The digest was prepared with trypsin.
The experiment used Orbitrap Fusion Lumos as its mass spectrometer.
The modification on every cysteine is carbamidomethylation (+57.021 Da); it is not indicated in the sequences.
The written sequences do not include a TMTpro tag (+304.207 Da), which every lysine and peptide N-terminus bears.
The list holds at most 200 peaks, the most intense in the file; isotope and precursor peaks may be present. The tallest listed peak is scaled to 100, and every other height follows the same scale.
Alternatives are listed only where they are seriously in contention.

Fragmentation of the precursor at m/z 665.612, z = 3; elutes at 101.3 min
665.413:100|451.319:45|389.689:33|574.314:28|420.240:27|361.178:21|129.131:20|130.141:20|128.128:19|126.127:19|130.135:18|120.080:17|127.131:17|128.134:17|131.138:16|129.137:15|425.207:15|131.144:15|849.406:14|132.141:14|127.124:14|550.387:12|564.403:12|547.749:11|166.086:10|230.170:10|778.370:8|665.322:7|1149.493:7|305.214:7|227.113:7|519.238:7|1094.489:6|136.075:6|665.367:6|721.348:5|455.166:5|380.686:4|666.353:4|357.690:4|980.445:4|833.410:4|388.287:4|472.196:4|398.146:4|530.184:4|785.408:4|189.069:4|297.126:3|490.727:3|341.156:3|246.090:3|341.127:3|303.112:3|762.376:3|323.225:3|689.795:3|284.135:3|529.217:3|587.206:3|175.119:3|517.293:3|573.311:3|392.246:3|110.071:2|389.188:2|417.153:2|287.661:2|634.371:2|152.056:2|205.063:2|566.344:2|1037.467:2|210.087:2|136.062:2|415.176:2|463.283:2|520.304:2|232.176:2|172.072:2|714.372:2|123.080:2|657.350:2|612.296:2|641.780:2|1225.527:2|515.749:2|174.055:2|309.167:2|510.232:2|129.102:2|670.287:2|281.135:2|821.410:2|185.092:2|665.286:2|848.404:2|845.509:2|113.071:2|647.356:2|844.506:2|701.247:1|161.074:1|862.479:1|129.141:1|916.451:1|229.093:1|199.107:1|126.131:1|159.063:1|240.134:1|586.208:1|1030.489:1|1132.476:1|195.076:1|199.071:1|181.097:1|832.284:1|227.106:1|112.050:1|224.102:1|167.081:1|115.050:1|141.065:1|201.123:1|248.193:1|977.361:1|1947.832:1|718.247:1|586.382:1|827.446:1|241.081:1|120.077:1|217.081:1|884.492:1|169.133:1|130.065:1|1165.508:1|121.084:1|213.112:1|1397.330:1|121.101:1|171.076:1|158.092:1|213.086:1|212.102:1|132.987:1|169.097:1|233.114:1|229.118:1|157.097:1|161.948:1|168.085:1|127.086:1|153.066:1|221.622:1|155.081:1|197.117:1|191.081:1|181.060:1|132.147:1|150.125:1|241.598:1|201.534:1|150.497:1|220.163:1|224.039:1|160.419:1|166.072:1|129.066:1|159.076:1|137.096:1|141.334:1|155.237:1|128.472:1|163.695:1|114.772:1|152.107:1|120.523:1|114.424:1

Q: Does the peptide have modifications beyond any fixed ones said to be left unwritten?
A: Yes. What should be reported: oxidation on M4.

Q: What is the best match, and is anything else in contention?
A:
  DPGM(ox)GAMGGMGGGMGGGMF, near certain

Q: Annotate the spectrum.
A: 166.086 y1 | 297.126 y2 | 420.240 b1 | 517.293 b2 | 574.314 b3 | 721.348 b4 | 778.370 b5 | 849.406 b6 | 980.445 b7 | 1037.467 b8 | 1094.489 b9 | 1225.527 b10 | 657.350 b4-CH4SO | 714.372 b5-CH4SO | 785.408 b6-CH4SO | 916.451 b7-CH4SO | 1030.489 b9-CH4SO | 392.246 a1 | 821.410 a6 | 172.072 GGG internal | 246.090 MGG internal | 303.112 GGMG internal | 120.080 imm(F) | 305.214 tag ion | 126.127 tag reporter | 126.131 tag reporter | 127.124 tag reporter | 127.131 tag reporter | 128.128 tag reporter | 128.134 tag reporter | 129.131 tag reporter | 129.137 tag reporter | 129.141 tag reporter | 130.135 tag reporter | 130.141 tag reporter | 131.138 tag reporter | 131.144 tag reporter | 132.141 tag reporter | 132.147 tag reporter | 121.084 imm(F) isotope

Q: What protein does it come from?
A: 60 kDa heat shock protein, mitochondrial (Hspd1, P63038), residues 555 to 573.

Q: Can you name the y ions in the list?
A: y1 and y2.

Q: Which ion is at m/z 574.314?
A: Ion b3 is the peak at m/z 574.314: the first 3 residues (DPG), charge 1+.

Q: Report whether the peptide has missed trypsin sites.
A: None.